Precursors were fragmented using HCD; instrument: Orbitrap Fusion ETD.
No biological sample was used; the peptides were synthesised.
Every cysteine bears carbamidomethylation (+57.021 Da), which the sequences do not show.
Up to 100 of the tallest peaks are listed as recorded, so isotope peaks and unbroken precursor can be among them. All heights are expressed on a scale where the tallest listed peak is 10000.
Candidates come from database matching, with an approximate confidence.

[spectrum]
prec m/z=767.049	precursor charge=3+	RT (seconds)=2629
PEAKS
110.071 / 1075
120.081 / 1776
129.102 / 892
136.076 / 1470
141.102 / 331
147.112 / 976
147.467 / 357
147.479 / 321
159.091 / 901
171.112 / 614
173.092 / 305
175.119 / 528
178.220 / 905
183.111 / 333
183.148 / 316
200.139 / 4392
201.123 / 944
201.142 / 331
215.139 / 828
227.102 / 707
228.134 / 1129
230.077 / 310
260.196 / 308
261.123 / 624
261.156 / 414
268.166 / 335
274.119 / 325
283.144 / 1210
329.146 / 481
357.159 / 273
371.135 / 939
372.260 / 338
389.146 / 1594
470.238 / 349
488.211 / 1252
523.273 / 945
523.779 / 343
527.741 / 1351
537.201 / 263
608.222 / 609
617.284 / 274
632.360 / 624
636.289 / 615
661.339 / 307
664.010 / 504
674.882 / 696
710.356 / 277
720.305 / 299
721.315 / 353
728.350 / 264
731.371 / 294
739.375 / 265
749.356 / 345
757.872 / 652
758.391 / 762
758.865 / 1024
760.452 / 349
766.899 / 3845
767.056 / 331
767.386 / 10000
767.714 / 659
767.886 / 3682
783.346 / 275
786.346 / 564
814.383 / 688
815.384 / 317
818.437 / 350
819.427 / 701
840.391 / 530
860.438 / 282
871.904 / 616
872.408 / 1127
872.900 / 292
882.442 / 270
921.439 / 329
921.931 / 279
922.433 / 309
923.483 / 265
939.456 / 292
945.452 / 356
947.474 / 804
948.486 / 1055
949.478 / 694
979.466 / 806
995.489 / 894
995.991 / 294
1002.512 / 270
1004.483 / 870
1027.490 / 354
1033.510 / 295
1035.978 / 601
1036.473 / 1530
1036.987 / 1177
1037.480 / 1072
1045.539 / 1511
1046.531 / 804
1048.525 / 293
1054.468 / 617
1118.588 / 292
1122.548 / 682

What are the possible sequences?
DHFHVFVGDLSPEITTEDIK
Conf.: 99%
Could also be: none in contention

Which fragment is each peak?
110.071 immonium H, 120.081 immonium F, 129.102 y1-H2O, 147.112 y1, 260.196 y2, 470.238 b8++, 523.273 y9++, 523.779 y9++ isotope, 527.741 b9++, 537.201 b4, 636.289 b5, 758.865 y14++, 783.346 b6, 819.427 y7, 882.442 b7, 921.439 b8-H2O, 922.433 b8-H2O isotope, 939.456 b8, 948.486 y8, 949.478 y8 isotope, 1027.490 y9-H2O, 1036.473 b9-H2O, 1037.480 b9-H2O isotope, 1045.539 y9, 1046.531 y9 isotope, 1054.468 b9

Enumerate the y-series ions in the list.
y1, y2, y7, y8, y9 and y14.

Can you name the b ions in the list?
b4, b5, b6, b7, b8 and b9.

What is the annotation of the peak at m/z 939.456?
The peak at m/z 939.456 comes from b8, that is, the first 8 residues (DHFHVFVG), charge 1+.